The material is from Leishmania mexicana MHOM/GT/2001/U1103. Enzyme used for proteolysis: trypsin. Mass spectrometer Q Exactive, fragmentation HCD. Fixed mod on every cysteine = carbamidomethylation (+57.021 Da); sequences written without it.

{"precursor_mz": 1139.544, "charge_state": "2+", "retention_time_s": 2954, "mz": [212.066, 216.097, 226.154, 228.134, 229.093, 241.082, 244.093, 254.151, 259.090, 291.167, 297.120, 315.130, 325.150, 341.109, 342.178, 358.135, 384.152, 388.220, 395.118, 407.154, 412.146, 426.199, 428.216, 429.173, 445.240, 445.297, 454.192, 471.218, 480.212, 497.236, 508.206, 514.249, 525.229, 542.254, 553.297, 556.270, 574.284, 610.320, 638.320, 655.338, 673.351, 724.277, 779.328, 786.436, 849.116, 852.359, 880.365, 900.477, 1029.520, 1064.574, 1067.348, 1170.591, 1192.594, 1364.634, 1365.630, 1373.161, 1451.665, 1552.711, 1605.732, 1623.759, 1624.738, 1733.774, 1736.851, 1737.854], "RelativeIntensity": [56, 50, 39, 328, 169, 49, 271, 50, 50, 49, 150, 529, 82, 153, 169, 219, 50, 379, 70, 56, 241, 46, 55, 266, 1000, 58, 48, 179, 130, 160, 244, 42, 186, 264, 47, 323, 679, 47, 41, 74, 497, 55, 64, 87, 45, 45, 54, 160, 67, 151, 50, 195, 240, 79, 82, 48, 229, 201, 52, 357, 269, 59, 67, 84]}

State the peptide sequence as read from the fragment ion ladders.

The uncharged mass of the precursor at m/z 1139.544 (2+) is 2277.073 Da.

y series, read from the C-terminus, beginning at water plus a proton (19.018):
y? 291.167: +272.149 = a gap, not read here
y? 388.220: +97.053 = P
y? 445.240: +57.020 = G
y? 574.284: +129.044 = E
y? 673.351: +99.067 = V
y? 786.436: +113.085 = L/I
y? 900.477: +114.041 = N
y? 1029.520: +129.043 = E
y? 1192.594: +163.074 = Y
y? 1364.634: +172.040 = a gap consistent with D + G
y? 1451.665: +87.031 = S
y? 1552.711: +101.046 = T
y? 1623.759: +71.048 = A
y? 1736.851: +113.092 = L/I
Difference between MH+ and the last y ion: 541.23 = a gap, not read here

b ions: N-terminus first, starting mass one proton (1.007):
b2 228.134: +227.127 = a gap consistent with A + R, or L/I + N, or Q + V
b3 342.178: +114.044 = N
b4 471.218: +129.040 = E
b5 542.254: +71.036 = A
b6 655.338: +113.084 = L/I
b? 1605.732: +950.394 = a gap, not read here

Partial sequence: <gap 227.127>NEALATS<gap 172.040>YENLVEGP<gap 272.149>. Any L could be I.

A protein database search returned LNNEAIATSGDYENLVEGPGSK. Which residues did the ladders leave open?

227.127 Da is LN, whose residues add up to 227.127.
172.040 Da is GD, whose residues add up to 172.048.
272.149 Da is GSK, whose residues add up to 272.148.
Calculated mass 2277.076 Da; observed 2277.073 Da.

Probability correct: 99%
Fragment assignments: 445.240: y5; 574.284: y6; 315.130: int. NEA; 673.351: y7; 388.220: y4; 1623.759: y16; 228.134: b2; 556.270: y6-H2O; 244.093: int. NE; 429.173: int. NNEA; 542.254: b5; 1192.594: y11; 1451.665: y14; 358.135: int. NNE; 1552.711: y15; 525.229: b5-NH3; 471.218: b4; 342.178: b3; 229.093: int. NN; 900.477: y9; 297.120: int. NEA-H2O; 786.436: y8; 1737.854: y17+i; 325.150: b3-NH3; 1365.630: y13+i; 1364.634: y13; 655.338: b6; 1029.520: y10; 1736.851: y17; 407.154: int. YEN; 428.216: y5-NH3; 1605.732: b15; 216.097: int. NE-CO; 291.167: y3; 454.192: b4-NH3; 638.320: b6-NH3